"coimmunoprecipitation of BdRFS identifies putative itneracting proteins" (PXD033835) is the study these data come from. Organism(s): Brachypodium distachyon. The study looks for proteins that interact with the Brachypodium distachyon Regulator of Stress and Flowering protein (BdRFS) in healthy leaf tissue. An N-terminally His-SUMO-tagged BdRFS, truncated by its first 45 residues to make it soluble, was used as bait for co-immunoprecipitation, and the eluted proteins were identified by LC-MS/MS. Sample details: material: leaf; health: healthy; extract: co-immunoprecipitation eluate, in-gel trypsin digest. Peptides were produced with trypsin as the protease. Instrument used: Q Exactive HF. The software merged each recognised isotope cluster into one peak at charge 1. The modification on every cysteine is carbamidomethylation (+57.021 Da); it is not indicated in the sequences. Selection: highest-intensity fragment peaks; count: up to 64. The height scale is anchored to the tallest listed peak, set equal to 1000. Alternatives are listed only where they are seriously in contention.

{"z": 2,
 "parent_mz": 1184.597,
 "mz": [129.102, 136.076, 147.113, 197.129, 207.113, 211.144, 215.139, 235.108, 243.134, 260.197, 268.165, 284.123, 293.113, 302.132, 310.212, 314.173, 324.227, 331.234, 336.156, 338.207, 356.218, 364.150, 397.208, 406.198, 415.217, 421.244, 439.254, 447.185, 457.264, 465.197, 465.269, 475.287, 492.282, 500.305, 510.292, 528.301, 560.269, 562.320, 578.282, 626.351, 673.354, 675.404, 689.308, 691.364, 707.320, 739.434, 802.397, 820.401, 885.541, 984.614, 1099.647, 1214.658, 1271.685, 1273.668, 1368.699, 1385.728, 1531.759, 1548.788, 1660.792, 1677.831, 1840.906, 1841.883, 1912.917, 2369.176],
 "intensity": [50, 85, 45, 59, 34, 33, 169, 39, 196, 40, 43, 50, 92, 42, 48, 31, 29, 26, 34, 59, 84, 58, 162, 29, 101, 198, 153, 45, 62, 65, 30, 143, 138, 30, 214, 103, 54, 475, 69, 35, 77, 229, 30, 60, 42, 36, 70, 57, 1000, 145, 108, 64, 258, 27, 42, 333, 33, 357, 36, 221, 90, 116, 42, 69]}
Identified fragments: 147.113 (y1 +K), 260.197 (y2 +L), 331.234 (y3 +A), 475.287 (y5 +GS), 562.320 (y6 +S), 675.404 (y7 +I), 885.541 (y9 +PI), 984.614 (y10 +V), 1214.658 (y12 +DD), 1271.685 (y13 +G), 1385.728 (y14 +N), 1548.788 (y15 +Y), 1677.831 (y16 +E), 1840.906 (y17 +Y), 243.134 (b2 +EL), 356.218 (b3 +L), 457.264 (b4 +T), 528.301 (b5 +A), 691.364 (b6 +Y), 820.401 (b7 +E), 129.102 (y1-H2O), 1368.699 (y14-NH3), 1531.759 (y15-NH3), 1660.792 (y16-NH3), 338.207 (b3-H2O), 439.254 (b4-H2O), 510.292 (b5-H2O), 673.354 (b6-H2O), 802.397 (b7-H2O), 215.139 (a2), 500.305 (a5), 197.129 (internal-VP), 207.113 (internal-AY-CO), 211.144 (internal-PI), 235.108 (internal-AY), 293.113 (internal-YE), 310.212 (internal-VPI), 324.227 (internal-PII), 336.156 (internal-TAY), 364.150 (internal-AYE), 465.197 (internal-TAYE), 136.076 (imm(Y))
Sequence: ELLTAYEYNGDDVPIISGSALK
Estimated confidence: very strong
Elemental formula: C106H166N24O37
Monoisotopic mass: 2367.1846 Da
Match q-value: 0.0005
Order not shown by the fragments: E1-L2, P14-I15, G18-S19